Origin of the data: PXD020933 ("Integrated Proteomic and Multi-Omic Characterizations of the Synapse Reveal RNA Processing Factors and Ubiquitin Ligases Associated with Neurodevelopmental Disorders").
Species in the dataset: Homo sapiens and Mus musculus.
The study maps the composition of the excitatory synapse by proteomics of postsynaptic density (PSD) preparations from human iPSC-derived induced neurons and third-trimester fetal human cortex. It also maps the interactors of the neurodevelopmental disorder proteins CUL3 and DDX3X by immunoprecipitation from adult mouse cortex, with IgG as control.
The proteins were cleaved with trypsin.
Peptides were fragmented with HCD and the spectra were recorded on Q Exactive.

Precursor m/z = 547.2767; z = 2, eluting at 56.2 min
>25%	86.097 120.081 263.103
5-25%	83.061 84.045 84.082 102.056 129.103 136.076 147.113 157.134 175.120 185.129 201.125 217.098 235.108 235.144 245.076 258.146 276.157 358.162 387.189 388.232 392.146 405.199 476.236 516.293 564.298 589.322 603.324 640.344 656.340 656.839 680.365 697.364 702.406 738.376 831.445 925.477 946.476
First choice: FDQ[+0.9840]LLAEEK
Reliability: 0.99
Mods: deamidation on Q3; Elemental formula: C49H76N10O18; Theoretical neutral mass: 1092.5339 Da; Error: +4.5 ppm; Explained intensity: 71%; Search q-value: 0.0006; Observed mass: 1092.539 Da; Order not shown by the fragments: none
Matched peaks: y1 147.11 | y2 276.16 | y3 405.20 | y4 476.24 | y5 589.32 | y6 702.41 | y7 831.45 | y8 946.48 | b2 263.10 | b3 392.15 | y1-18 129.10 | y2-18 258.15 | y3-18 387.19 | a2 235.11 | int(LA-28) 157.13 | int(LA) 185.13 | int(DQ[+0.9840]) 245.08 | int(DQ[+0.9840]L) 358.16 | imm. E-18 84.05 | imm. K-17 84.08 | imm. L/I 86.10 | imm. E 102.06 | imm. F 120.08